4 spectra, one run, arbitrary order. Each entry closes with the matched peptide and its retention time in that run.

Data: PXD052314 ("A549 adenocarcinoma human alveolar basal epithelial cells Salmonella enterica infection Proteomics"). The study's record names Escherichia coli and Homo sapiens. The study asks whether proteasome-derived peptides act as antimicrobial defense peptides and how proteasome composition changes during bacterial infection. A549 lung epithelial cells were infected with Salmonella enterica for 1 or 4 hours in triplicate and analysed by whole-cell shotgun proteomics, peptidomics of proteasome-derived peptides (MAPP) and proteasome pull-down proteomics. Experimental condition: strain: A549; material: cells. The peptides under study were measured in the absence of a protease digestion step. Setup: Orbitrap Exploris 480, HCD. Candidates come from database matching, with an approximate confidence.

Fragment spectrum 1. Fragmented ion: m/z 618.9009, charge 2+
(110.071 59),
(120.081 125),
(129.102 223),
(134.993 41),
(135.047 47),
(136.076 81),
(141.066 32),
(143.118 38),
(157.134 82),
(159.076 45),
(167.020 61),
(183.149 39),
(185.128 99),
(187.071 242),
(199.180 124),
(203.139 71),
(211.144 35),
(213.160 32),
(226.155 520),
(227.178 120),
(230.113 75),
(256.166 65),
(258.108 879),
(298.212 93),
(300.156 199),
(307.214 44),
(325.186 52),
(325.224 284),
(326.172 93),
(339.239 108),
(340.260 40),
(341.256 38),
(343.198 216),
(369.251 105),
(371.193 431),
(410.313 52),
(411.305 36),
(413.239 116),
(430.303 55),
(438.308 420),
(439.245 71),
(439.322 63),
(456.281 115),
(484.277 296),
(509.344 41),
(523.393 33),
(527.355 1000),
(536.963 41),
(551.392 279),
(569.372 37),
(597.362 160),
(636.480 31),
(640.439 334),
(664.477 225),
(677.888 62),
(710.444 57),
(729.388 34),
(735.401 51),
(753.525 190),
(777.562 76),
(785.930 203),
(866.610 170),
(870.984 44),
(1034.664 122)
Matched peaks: [(203.139, "y2+ +LA"), (430.303, "y4+ +KV"), (527.355, "y5+ +P"), (640.439, "y6+ +I"), (753.525, "y7+ +I"), (866.610, "y8+ +L"), (187.071, "b2+ +AD"), (258.108, "b3+ +A"), (371.193, "b4+ +L"), (484.277, "b5+ +L"), (597.362, "b6+ +I"), (710.444, "b7+ +I"), (1034.664, "b10+ +PKV"), (185.128, "y2-H2O+"), (159.076, "a2+"), (230.113, "a3+"), (343.198, "a4+"), (456.281, "a5+"), (183.149, "internal IP-CO"), (199.180, "internal LL-CO"), (211.144, "internal IP"), (213.160, "internal VL"), (226.155, "internal PK"), (227.178, "internal LL"), (298.212, "internal ALL"), (300.156, "internal DAL"), (325.224, "internal PKV"), (339.239, "internal IPK"), (340.260, "internal LLI"), (341.256, "internal KVL"), (413.239, "internal DALL"), (438.308, "internal IPKV")]
Top hit: ADALLIIPKVLA
Confidence: almost certain, 99%
Eluted at 86.5 min

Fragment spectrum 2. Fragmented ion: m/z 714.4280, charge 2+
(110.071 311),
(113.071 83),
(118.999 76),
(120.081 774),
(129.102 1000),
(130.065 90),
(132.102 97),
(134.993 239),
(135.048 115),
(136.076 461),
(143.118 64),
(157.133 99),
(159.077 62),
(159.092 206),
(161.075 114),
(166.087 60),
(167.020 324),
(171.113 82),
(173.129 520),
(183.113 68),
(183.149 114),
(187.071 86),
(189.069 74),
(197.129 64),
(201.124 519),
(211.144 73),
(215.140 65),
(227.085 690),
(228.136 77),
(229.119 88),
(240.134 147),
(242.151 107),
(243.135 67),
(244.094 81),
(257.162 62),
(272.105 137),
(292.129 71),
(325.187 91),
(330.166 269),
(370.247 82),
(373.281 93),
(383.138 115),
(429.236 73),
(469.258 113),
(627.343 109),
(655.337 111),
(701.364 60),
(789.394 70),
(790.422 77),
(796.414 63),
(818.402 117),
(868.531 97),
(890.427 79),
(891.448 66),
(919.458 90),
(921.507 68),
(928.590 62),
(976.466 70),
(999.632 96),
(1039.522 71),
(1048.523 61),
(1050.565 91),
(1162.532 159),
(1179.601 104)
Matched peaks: [(132.102, "y1+ +L"), (373.281, "y3+ +KI"), (928.590, "y8+"), (999.632, "y9+ +A"), (201.124, "b2+ +SL"), (330.166, "b3+ +E"), (429.236, "b4+ +V"), (183.113, "b2-H2O+"), (796.414, "b8-H2O+"), (173.129, "a2+")]
Top hit: SLEVANSILQKIL
Confidence: almost certain, 99%
Eluted at 93.3 min

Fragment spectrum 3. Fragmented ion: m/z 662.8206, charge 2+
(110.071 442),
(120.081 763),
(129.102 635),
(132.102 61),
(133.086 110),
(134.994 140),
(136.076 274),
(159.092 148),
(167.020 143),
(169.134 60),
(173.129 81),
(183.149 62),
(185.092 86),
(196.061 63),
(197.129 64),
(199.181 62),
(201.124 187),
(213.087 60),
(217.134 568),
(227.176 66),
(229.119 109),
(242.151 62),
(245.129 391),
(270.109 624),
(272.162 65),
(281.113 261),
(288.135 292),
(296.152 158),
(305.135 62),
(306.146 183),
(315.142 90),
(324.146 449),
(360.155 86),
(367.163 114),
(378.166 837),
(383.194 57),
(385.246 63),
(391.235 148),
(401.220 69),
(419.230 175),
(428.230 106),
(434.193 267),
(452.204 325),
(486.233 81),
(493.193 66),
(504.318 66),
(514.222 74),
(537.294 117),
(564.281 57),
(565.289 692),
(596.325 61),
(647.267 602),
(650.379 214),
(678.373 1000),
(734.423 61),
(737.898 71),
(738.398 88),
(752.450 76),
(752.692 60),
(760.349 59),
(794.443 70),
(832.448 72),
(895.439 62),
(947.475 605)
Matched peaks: [(281.113, "y2+ +FD"), (378.166, "y3+ +P"), (493.193, "y4+ +D"), (647.267, "y6+ +PG"), (760.349, "y7+ +L"), (324.146, "b2+ +HW"), (452.204, "b3+ +Q"), (565.289, "b4+ +I"), (678.373, "b5+ +L"), (832.448, "b7+ +PG"), (947.475, "b8+ +D"), (360.155, "y3-H2O+"), (434.193, "b3-H2O+"), (296.152, "a2+"), (537.294, "a4+"), (650.379, "a5+"), (185.092, "internal DP-CO"), (199.181, "internal IL-CO"), (213.087, "internal DP"), (217.134, "internal PF-CO"), (227.176, "internal IL"), (242.151, "internal QI"), (245.129, "internal PF"), (270.109, "internal PGD"), (367.163, "internal PGDP"), (383.194, "internal LPGD"), (428.230, "internal WQI"), (110.071, "immonium H"), (120.081, "immonium F"), (159.092, "immonium W")]
Top hit: HWQILPGDPFD
Confidence: almost certain, 99%
Eluted at 79.0 min

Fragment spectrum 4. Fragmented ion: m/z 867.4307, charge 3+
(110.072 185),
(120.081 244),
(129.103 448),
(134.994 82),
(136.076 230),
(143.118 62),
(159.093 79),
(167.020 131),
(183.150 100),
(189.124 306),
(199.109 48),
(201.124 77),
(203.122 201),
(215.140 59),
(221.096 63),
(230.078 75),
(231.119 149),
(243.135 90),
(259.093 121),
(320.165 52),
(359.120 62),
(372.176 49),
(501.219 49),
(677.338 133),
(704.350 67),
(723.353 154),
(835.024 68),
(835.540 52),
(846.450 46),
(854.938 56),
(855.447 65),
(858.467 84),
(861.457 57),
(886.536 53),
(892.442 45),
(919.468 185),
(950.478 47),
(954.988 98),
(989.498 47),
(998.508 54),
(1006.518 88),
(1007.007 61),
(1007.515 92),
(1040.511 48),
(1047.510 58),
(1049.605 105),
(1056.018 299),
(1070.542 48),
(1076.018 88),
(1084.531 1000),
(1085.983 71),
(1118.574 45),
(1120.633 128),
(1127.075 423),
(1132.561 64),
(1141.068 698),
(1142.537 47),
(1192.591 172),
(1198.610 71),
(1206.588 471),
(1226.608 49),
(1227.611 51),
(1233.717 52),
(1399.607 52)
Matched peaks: [(189.124, "y2+ +VA"), (320.165, "y3+ +M"), (1118.574, "y11+"), (989.498, "y18++"), (243.135, "b2+ +IE"), (677.338, "b11++"), (854.938, "b14++ +EIL"), (919.468, "b15++ +E"), (954.988, "b16++ +A"), (998.508, "b17++ +S"), (1056.018, "b18++ +D"), (1084.531, "b19++ +G"), (1141.068, "b20++ +I"), (1206.588, "b21++ +M"), (1047.510, "b18-NH3++"), (1076.018, "b19-NH3++"), (1132.561, "b20-NH3++"), (215.140, "a2+"), (203.122, "internal MV-CO"), (231.119, "internal MV"), (110.072, "immonium H"), (120.081, "immonium F"), (855.447, "b14++ M+1")]
Top hit: IENHEGVRRFDEILEASDGIMVA
Confidence: almost certain, 99%
Likely interfering peptide: EEIELAYEQVAKALK [z=2] - b2+ 259.093, b3+ 372.176, b4+ 501.219, y8+ 886.536, y9+ 1049.605, y10+ 1120.633, y11+ 1233.717
Eluted at 70.1 min